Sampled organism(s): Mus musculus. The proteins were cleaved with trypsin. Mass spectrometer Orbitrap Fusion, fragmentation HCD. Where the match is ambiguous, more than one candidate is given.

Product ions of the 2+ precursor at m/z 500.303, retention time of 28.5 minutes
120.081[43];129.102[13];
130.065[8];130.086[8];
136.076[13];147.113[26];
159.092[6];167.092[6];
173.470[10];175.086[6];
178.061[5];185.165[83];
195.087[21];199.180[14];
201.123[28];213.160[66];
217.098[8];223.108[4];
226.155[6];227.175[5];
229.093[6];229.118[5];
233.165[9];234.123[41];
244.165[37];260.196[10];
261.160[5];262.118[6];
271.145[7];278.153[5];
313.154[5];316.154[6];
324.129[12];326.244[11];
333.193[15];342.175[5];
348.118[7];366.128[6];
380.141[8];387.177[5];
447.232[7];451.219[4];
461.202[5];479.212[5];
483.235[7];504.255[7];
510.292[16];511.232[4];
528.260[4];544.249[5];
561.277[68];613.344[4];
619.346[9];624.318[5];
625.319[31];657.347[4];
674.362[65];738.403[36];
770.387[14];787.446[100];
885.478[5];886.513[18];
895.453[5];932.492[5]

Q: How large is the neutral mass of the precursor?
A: That works out to 998.591 Da: (m/z − 1.00728) × 2.

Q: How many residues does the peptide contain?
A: 9 residues in total.

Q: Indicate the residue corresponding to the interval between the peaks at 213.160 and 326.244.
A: They sit 113.084 apart, and that matches leucine or isoleucine (L/I) (residue mass 113.084).

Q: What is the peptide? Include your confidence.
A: IVILGGNWK
Confidence: 99%

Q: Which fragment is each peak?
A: y1-H2O = 129.102; y1-NH3 = 130.086; y1 = 147.113; immonium W = 159.092; a2 = 185.165; internal IL-CO = 199.180; b2 = 213.160; internal IL = 227.175; internal GGN = 229.093; b3 = 326.244; y2 = 333.193; internal LGGN = 342.175; y3 = 447.232; y4 = 504.255; y5-NH3 = 544.249; y5 = 561.277; y6 = 674.362; y7 = 787.446; y8 = 886.513

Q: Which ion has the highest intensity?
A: The peak at m/z 787.446 is the ion y7, which here means the last 7 residues (ILGGNWK), charge 1+.

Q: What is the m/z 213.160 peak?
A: mz=213.160; ion=b2; description=the first 2 residues (IV), charge 1+